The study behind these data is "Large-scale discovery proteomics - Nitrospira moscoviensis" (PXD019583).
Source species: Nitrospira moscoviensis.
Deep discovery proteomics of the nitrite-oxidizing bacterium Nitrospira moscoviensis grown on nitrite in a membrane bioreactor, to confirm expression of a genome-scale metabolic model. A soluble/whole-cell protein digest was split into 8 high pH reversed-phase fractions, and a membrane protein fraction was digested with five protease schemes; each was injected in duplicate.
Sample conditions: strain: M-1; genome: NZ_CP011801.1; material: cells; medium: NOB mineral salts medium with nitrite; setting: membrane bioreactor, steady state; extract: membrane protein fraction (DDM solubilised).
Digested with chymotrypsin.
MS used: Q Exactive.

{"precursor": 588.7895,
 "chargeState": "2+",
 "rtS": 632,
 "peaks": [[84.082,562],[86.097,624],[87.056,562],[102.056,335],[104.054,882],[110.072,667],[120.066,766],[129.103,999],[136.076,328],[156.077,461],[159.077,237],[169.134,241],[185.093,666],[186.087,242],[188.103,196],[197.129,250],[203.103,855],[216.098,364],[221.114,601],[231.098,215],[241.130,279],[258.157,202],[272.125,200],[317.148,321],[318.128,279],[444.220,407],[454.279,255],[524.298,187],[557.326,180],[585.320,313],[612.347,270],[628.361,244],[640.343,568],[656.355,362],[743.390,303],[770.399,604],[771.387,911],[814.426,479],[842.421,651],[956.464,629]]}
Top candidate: ADTRPVMANTT
Confidence: 0.99
Taxon: Nitrospira moscoviensis; Measured neutral mass: 1175.564 Da; Peptide ends: one end was not made by the enzyme
Fragment assignments: imm(N) at 87.056; y1-H2O at 102.056; imm(M) at 104.054; y1 at 120.066; a2 at 159.077; internal PV-CO at 169.134; internal AN at 186.087; internal NT-CO at 188.103; internal PV at 197.129; y2-H2O at 203.103; internal NT at 216.098; y2 at 221.114; internal TR at 258.157; y3-H2O at 317.148; y3-NH3 at 318.128; b4 at 444.220; internal TRPV at 454.279; a6 at 612.347; b6 at 640.343; a7 at 743.390; b7 at 771.387; a8 at 814.426; b8 at 842.421; b9 at 956.464